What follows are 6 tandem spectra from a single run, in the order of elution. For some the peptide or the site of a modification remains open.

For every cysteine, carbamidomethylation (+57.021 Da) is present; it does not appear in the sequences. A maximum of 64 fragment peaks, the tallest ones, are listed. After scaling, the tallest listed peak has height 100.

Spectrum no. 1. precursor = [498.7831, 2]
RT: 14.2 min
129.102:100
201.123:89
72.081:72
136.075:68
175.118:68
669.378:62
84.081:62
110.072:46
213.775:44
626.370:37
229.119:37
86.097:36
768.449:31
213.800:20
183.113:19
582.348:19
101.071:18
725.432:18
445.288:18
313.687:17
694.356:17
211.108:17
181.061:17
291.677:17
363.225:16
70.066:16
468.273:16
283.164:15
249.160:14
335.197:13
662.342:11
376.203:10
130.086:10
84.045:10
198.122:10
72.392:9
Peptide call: no confident match

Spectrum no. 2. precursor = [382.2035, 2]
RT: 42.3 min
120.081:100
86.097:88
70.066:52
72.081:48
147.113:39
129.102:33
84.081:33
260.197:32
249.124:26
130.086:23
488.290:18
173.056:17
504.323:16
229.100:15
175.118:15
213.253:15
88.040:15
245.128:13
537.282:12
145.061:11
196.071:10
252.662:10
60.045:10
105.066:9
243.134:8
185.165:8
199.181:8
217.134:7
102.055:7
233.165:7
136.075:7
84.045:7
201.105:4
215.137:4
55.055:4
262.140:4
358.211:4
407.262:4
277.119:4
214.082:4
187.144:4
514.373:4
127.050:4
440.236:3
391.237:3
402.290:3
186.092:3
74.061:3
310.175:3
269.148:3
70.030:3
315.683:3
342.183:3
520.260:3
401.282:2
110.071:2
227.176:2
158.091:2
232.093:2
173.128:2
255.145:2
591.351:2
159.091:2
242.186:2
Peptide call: DGSPFLK
Estimated probability: 80%
Annotation:
60.045: imm. S
70.066: imm. P
84.081: imm. K-NH3
86.097: imm. L/I
88.040: a1
120.081: imm. F
129.102: y1-H2O
130.086: y1-NH3
145.061: a2
147.113: y1
173.056: b2
217.134: int(PF-CO)
232.093: a3
242.186: y2-H2O
245.128: int(PF)
252.662: y4²⁺
260.197: y2
315.683: y6-H2O²⁺
358.211: int(PFL)
407.262: y3
504.323: y4
591.351: y5

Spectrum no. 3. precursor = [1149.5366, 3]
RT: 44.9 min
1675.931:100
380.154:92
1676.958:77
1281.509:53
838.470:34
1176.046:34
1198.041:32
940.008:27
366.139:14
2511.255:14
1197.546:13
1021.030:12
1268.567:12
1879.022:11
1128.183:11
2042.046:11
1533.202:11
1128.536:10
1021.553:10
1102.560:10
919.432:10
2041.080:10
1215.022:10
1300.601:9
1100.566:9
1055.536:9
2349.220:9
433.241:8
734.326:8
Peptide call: unknown

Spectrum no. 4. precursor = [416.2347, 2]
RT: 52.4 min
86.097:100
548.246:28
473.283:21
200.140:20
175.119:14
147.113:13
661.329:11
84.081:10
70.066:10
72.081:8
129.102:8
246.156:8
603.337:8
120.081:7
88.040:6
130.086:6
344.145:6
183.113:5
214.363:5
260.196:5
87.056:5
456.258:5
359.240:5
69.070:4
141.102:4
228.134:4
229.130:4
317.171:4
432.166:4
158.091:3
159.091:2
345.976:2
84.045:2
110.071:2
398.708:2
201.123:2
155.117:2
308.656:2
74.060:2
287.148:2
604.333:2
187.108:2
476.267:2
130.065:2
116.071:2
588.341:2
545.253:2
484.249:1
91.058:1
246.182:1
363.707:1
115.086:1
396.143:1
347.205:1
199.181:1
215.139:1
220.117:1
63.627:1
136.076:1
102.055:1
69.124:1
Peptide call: no reliable match

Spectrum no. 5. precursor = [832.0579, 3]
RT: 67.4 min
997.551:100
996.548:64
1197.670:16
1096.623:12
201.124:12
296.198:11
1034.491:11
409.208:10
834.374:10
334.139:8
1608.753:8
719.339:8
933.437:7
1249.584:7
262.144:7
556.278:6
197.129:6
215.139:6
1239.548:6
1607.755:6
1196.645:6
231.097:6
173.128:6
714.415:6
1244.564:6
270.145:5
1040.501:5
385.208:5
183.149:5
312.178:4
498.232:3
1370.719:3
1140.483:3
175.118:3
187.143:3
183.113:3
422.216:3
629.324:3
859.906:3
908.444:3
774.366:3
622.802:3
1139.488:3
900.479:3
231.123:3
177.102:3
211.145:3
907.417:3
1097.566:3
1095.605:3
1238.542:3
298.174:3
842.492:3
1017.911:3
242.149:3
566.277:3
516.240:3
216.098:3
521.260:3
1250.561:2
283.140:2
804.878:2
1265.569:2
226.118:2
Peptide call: unknown

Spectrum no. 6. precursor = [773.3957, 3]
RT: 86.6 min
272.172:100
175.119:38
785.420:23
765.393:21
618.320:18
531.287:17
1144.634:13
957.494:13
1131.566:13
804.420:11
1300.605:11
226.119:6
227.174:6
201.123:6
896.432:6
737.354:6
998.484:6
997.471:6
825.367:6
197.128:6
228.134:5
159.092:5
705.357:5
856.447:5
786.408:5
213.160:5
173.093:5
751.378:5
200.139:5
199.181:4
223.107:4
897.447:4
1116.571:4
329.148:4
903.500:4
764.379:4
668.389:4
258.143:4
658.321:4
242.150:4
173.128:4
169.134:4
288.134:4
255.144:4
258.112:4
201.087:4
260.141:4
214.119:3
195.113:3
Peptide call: no peptide assigned

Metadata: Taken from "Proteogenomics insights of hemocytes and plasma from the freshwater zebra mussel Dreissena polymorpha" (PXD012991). The sample analysed here came from Dreissena polymorpha. Proteogenomic study of zebra mussel hemolymph combining RNA-seq-derived protein databases with shotgun proteomics to discover immune proteins in hemocytes and plasma. Four hemolymph-derived protein samples were analysed. The digesting enzyme was trypsin. Spectra from Q Exactive.